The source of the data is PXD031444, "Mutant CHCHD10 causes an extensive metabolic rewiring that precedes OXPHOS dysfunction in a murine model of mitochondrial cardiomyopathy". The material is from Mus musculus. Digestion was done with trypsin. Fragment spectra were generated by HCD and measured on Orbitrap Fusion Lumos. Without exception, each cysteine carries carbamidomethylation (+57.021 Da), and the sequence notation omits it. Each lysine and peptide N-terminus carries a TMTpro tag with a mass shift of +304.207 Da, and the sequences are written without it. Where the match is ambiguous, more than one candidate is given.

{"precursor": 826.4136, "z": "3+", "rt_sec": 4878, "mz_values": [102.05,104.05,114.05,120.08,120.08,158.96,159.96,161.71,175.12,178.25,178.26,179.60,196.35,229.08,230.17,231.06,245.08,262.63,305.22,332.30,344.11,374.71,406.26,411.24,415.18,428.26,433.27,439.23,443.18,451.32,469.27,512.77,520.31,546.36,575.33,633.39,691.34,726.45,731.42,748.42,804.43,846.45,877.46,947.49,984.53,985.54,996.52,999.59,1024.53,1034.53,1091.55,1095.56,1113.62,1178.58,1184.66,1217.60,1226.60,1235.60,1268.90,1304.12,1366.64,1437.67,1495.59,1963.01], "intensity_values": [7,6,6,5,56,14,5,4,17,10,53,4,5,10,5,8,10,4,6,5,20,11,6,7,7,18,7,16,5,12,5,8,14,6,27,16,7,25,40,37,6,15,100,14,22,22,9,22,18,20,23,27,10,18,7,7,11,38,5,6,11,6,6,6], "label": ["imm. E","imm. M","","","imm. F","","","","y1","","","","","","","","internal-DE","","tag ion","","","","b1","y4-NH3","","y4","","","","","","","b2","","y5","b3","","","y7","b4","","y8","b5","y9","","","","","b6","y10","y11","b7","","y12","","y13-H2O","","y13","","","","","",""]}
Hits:
1. TNLDEFAM(+15.99)GSGSTDGVFGPVR (confidence 90%)
Chemical formula: C100[13C]7H166N26[15N]2O37S
Precursor mass error: +13.1 ppm
Share of listed intensity explained: 57%
Backbone bonds with an ion: 17 of 20
Source protein: Glutamyl-tRNA(Gln) amidotransferase subunit A, mitochondrial (Qrsl1, Q9CZN8)
Observed mass: 2476.219 Da
Residues whose order the peaks leave open: G15-V16, G18-V20